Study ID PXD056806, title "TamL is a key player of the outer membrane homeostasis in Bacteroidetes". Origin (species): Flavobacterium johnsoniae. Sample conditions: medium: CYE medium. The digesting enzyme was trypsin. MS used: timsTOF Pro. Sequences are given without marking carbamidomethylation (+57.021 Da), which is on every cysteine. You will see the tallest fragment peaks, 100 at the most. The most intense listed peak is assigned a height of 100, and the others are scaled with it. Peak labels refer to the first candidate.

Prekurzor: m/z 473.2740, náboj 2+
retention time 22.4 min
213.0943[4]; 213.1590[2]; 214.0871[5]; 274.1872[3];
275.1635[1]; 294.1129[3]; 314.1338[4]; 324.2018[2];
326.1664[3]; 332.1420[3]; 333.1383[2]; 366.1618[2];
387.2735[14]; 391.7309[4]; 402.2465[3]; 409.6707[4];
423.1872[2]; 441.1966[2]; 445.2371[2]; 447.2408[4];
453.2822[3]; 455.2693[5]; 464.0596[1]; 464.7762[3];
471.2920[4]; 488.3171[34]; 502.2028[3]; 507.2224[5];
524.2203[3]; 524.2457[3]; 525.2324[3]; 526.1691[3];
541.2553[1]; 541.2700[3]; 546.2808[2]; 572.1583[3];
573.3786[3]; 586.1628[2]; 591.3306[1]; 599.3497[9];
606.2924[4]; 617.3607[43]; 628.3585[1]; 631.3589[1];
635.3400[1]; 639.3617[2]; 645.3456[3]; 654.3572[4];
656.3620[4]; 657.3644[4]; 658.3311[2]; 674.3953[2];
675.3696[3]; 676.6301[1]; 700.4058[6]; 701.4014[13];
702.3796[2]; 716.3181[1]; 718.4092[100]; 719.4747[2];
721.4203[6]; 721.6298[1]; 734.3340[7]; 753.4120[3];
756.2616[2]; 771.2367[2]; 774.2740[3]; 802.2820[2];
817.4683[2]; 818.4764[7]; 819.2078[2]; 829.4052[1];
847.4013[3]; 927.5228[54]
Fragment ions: 213.1590 is IV internal, 274.1872 is y2, 314.1338 is TET-H2O internal, 332.1420 is TET internal, 387.2735 is y3, 441.1966 is b4-NH3, 471.2920 is y4-NH3, 488.3171 is y4, 541.2553 is b5-H2O, 599.3497 is y5-H2O, 617.3607 is y5, 700.4058 is y6-H2O, 718.4092 is y6, 753.4120 is b7-H2O, 817.4683 is y7
Leading candidate: QVTETIVR, 0.99
Elemental formula: C40H72N12O14
Theoretical neutral mass: 944.5291 Da
Error: +4.6 ppm
Share of listed intensity explained: 50%
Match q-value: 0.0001
Organism: Flavobacterium johnsoniae
Neutral mass: 944.533 Da